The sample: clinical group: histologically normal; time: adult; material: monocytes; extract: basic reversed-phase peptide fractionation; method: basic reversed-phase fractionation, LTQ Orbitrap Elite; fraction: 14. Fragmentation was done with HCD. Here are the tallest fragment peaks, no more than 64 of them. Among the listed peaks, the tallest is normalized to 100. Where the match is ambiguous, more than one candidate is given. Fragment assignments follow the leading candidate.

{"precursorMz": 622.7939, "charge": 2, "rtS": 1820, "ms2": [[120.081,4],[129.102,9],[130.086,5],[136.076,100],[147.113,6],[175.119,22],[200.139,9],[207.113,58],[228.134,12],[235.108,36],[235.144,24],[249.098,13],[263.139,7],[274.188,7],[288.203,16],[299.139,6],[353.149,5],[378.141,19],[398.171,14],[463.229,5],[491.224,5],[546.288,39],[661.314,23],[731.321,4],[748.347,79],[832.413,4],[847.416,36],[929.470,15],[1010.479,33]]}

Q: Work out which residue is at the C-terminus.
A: The residue is arginine (R).

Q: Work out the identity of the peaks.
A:
136.076 imm. Y
175.119 y1
207.113 a2
235.108 b2
235.144 int. YV-CO
263.139 int. YV
288.203 y2
398.171 b3
546.288 y4
661.314 y5
731.321 y6-NH3
748.347 y6
847.416 y7
1010.479 y8

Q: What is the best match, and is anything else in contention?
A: AYYVSN[+0.9840]EELR
How sure: 0.99

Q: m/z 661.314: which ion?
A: Peak at m/z 661.314, assigned y5: the last 5 residues (NEELR), charge 1+.

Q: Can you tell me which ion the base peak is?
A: The ion imm. Y accounts for m/z 136.076: the immonium ion of tyrosine.